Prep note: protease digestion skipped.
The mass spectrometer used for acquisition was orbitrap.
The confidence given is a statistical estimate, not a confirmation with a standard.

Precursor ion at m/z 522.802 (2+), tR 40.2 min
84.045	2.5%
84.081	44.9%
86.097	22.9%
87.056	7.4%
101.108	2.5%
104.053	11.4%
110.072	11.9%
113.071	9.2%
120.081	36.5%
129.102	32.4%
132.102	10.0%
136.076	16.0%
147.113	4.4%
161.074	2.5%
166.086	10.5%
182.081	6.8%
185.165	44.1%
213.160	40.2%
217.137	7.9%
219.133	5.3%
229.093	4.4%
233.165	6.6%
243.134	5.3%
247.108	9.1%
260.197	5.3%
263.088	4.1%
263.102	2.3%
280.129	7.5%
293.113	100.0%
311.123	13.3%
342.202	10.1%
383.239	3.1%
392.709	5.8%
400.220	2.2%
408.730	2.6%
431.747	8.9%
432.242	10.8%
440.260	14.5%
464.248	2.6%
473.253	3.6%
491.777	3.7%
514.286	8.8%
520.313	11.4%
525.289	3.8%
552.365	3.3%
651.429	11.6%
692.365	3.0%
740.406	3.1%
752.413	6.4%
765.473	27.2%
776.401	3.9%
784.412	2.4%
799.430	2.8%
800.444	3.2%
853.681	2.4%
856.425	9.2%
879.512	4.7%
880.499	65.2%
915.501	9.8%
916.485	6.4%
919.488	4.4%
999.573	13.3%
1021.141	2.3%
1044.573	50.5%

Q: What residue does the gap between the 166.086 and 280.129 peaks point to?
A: The match is asparagine (N): gap 114.043, residue mass 114.043.

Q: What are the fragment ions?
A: 166.086 -> y1 +F, 280.129 -> y2 +N, 916.485 -> y8, 552.365 -> b5, 651.429 -> b6 +V, 765.473 -> b7 +N, 383.239 -> b7(2+), 879.512 -> b8 +N, 440.260 -> b8(2+), 263.102 -> y2-NH3, 431.747 -> b8-NH3(2+), 101.108 -> a1, 514.286 -> prec-NH3(2+), 84.081 -> immonium K-NH3, 87.056 -> immonium N, 120.081 -> immonium F

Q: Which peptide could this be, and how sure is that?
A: KPRVAVNNF [secure]

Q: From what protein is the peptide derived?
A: Unconventional myosin-X (MYO10, Q9HD67), residues 536 to 544.

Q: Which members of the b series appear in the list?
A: b5, b6, b7 and b8.

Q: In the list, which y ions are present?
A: y1, y2 and y8.

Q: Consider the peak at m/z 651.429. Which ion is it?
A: That peak, m/z 651.429, is b6: the first 6 residues (KPRVAV), charge 1+.